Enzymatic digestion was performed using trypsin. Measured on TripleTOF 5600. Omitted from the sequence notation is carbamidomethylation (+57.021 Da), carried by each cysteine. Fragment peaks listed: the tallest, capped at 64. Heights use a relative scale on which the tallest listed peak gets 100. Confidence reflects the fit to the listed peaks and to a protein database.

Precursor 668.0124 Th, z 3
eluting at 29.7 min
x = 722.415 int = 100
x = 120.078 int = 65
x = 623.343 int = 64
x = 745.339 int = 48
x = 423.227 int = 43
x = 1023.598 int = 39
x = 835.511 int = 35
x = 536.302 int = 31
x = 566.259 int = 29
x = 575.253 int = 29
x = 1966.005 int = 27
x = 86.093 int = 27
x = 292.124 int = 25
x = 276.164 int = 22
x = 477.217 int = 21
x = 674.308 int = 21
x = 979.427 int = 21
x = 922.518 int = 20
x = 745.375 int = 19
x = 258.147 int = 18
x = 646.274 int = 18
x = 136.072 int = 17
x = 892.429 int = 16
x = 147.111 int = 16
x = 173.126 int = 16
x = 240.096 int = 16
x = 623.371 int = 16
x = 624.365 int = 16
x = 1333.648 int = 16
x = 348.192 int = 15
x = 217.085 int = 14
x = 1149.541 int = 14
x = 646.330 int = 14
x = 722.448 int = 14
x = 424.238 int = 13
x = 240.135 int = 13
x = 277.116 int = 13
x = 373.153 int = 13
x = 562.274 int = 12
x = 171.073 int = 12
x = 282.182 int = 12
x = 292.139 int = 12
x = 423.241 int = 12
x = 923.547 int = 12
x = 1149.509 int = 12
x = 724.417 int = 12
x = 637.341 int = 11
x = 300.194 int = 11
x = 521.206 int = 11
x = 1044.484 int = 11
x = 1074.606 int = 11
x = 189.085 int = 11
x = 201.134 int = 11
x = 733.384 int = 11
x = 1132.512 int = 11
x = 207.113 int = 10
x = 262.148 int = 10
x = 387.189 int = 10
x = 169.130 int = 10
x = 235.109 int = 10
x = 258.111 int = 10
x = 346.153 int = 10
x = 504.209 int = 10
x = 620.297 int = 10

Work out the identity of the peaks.
y1 +K at 147.111, y2 +E at 276.164, y3 +F at 423.227, y4 +L at 536.302, y5 +S at 623.343, y6 +V at 722.415, y7 +L at 835.511, y8 +S at 922.518, y9 +T at 1023.598, b7 at 674.308, b8 +A at 745.339, b9 +F at 892.429, b10 +S at 979.427, y2-H2O at 258.147, b12-H2O at 1149.509, a2 at 169.130, internal-ST at 189.085, internal-FS-CO at 207.113, internal-SE at 217.085, internal-FS at 235.109, internal-FE at 277.116, internal-SLV-H2O at 282.182, internal-SLV at 300.194, internal-SLF at 348.192, imm F at 120.078

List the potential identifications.
VPSSSSEAFSTSLVSLFEK (prob. 99%)

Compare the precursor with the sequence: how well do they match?
Theory gives m/z 668.0054; the error is then +10.5 ppm.

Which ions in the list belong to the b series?
b7, b8, b9 and b10.

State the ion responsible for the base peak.
The annotation at m/z 722.415 is y6, which stands for the last 6 residues (VSLFEK), charge 1+.